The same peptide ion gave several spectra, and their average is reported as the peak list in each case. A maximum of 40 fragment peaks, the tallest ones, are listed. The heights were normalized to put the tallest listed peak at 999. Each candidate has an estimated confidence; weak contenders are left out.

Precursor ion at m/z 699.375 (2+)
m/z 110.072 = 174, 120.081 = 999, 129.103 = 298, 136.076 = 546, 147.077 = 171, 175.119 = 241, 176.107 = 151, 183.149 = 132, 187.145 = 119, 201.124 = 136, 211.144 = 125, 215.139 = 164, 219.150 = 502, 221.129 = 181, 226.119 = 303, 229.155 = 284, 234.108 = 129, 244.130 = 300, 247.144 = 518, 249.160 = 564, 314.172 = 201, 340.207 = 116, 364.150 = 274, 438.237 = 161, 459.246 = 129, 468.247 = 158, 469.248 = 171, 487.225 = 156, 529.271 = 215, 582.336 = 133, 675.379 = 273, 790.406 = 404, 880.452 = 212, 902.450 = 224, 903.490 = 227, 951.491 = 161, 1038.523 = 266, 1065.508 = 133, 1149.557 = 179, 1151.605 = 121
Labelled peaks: {"y_4+": 438.237, "y_9+": 880.452, "y_10+ +A": 951.491, "y_11+ +S": 1038.523, "y_12+ +L": 1151.605, "b_2+ +VF": 247.144, "y_1-H2O+": 129.103, "a_2+": 219.150, "imm. F": 120.081, "imm. Y": 136.076}
First choice: VFLSAGSANIYAGK
Est. probability: 90%
Molecular formula: C64H100N16O19
Backbone bonds with an ion: 5 of 13
Residues the ladder does not order: V1-F2, G6-I10, Y11-K14

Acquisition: The biological source of the sample is Escherichia coli. Acquired with HCD fragmentation.